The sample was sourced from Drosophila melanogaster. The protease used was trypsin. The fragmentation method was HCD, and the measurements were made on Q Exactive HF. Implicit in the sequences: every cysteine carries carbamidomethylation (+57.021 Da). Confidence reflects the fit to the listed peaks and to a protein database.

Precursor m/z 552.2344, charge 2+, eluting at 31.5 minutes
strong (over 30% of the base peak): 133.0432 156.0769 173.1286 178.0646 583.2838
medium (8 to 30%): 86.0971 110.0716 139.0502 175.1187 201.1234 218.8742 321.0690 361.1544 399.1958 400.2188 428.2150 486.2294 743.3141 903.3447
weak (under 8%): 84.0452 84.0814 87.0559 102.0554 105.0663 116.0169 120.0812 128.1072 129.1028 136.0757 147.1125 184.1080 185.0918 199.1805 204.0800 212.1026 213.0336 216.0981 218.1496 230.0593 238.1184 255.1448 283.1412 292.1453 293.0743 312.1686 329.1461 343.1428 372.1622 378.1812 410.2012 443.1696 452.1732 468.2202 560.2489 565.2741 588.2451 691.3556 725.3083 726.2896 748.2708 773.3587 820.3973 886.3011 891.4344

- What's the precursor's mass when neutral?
  Evaluating 2 × (m/z − 1.00728) gives 1102.454 Da.

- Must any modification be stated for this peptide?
  Negative.

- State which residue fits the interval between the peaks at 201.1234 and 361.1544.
  With a residue mass of 160.0306, cysteine (C) with carbamidomethylation matches the gap of 160.0310.

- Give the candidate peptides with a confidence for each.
  SICCPSSGVH
Confidence: 0.99

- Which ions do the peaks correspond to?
  a2+: 173.1286
y6+: 583.2838
imm(C(cam)): 133.0432
y1+: 156.0769
imm(L/I): 86.0971
b2+: 201.1234
internal-CC: 321.0690
y8+: 903.3447
internal-PSSGV: 428.2150
y7+: 743.3141
b3+: 361.1544
imm(H): 110.0716
y5+: 486.2294
y4+: 399.1958
y6-H2O+: 565.2741
y8++: 452.1732
internal-CC-CO: 293.0743
y3+: 312.1686
internal-PSSG: 329.1461
y2+: 255.1448
y6++: 292.1453
y6-H2O++: 283.1412
y7++: 372.1622
internal-PS: 185.0918
y7-H2O+: 725.3083
y8-H2O++: 443.1696
y5-H2O+: 468.2202
b3-H2O+: 343.1428

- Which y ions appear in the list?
  y1, y2, y3, y4, y5, y6, y7 and y8.

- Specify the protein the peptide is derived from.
  Glycerol-3-phosphate dehydrogenase (Gpo1, Q7K569), residues 300 to 309.